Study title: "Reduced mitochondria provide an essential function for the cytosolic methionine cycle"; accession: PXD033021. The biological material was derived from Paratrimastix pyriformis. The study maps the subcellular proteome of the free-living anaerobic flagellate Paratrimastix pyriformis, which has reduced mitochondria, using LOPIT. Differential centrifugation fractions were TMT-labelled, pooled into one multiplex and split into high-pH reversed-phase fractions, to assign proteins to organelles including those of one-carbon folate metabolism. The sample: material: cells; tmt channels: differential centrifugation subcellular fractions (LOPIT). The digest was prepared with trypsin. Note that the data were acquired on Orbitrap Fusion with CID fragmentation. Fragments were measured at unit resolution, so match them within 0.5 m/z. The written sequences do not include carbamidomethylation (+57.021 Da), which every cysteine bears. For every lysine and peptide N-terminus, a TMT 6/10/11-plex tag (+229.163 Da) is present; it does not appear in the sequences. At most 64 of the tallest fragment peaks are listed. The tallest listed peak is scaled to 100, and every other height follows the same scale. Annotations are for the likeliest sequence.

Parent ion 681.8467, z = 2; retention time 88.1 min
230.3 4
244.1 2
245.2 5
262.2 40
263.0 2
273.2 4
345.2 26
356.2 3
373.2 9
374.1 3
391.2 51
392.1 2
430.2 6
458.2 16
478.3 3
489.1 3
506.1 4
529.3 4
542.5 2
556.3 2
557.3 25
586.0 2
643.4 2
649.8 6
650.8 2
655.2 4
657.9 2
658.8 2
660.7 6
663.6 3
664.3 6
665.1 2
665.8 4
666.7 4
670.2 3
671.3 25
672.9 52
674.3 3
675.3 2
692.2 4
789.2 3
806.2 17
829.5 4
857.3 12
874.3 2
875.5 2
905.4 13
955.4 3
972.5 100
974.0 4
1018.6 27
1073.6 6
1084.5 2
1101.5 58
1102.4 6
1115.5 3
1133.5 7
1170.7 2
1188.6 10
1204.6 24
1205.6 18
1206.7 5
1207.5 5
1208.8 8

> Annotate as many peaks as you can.
y2 +SR at 262.2 | y3 +E at 391.2 | y4 +D at 506.1 | y5 +W at 692.2 | y6 +N at 806.2 | y7 +V at 905.4 | y8 +L at 1018.6 | b1 +D at 345.2 | b2 +L at 458.2 | b3 +V at 557.3 | b4 +N at 671.3 | b5 +W at 857.3 | b6 +D at 972.5 | b7 +E at 1101.5 | b8 +S at 1188.6 | y2-H2O at 244.1 | y3-H2O at 373.2 | y4-NH3 at 489.1 | y5-H2O at 674.3 | b6-NH3 at 955.4 | b7-NH3 at 1084.5 | b8-H2O at 1170.7 | a2 at 430.2 | a3 at 529.3 | a4 at 643.4 | a7 at 1073.6 | parent-H2O++ at 672.9 | y3 M+1 at 392.1 | b7 M+1 at 1102.4

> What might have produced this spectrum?
1. DLVNWDESR 99%

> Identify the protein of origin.
Uncharacterized protein (PAPYR_1427, A0ABQ8USX2), residues 315 to 323.